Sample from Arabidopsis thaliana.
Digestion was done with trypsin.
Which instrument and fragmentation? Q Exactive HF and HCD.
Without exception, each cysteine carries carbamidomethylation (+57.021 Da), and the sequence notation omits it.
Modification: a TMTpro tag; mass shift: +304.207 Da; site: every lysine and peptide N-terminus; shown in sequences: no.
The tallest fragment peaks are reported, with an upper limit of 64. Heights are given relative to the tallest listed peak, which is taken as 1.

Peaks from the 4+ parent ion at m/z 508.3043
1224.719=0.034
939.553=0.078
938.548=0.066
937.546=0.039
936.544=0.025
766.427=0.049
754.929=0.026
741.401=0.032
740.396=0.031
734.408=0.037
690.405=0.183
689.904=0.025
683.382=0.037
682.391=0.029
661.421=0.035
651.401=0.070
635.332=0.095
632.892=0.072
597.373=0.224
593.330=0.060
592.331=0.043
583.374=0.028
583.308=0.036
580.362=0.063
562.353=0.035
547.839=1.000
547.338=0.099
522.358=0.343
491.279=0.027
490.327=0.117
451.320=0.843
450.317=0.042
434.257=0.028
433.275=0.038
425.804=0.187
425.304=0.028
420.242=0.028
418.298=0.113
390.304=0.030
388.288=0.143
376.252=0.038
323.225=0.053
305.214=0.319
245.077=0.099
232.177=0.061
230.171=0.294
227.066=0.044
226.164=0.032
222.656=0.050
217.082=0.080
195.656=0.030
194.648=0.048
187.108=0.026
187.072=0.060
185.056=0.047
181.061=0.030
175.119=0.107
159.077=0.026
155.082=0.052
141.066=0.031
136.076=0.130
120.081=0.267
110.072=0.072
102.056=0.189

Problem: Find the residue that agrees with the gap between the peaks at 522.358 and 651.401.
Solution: For a gap of 129.043, the match is glutamate (E), with residue mass 129.043.

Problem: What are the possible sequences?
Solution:
1. LKEDVADEAK: high, 99%

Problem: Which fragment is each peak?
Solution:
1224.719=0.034 ?
939.553=0.078 ?
938.548=0.066 ?
937.546=0.039 ?
936.544=0.025 ?
766.427=0.049 y4+
754.929=0.026 b8++
741.401=0.032 ?
740.396=0.031 ?
734.408=0.037 ?
690.405=0.183 b7++
689.904=0.025 ?
683.382=0.037 ?
682.391=0.029 ?
661.421=0.035 ?
651.401=0.070 y3+
635.332=0.095 ?
632.892=0.072 b6++
597.373=0.224 b5++
593.330=0.060 ?
592.331=0.043 ?
583.374=0.028 ?
583.308=0.036 ?
580.362=0.063 ?
562.353=0.035 int KE
547.839=1.000 b4++
547.338=0.099 ?
522.358=0.343 y2+
491.279=0.027 ?
490.327=0.117 b3++
451.320=0.843 y1+
450.317=0.042 ?
434.257=0.028 ?
433.275=0.038 ?
425.804=0.187 b2++
425.304=0.028 ?
420.242=0.028 ?
418.298=0.113 b1+
390.304=0.030 a1+
388.288=0.143 ?
376.252=0.038 ?
323.225=0.053 ?
305.214=0.319 tag ion
245.077=0.099 int ED
232.177=0.061 ?
230.171=0.294 ?
227.066=0.044 int ED-H2O
226.164=0.032 y1++
222.656=0.050 ?
217.082=0.080 int ED-CO
195.656=0.030 ?
194.648=0.048 ?
187.108=0.026 ?
187.072=0.060 int AD
185.056=0.047 ?
181.061=0.030 ?
175.119=0.107 ?
159.077=0.026 int AD-CO
155.082=0.052 ?
141.066=0.031 ?
136.076=0.130 ?
120.081=0.267 ?
110.072=0.072 ?
102.056=0.189 imm. E

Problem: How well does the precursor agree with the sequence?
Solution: Calculated m/z 508.3042 implies an error of +0.2 ppm.

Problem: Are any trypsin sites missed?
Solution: The peptide has 1, after K2.

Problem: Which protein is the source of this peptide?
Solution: Stress-response A/B barrel domain-containing protein UP3 (UP3, Q9SIP1), residues 166 to 175; the same sequence is also encoded elsewhere (other genes: 2).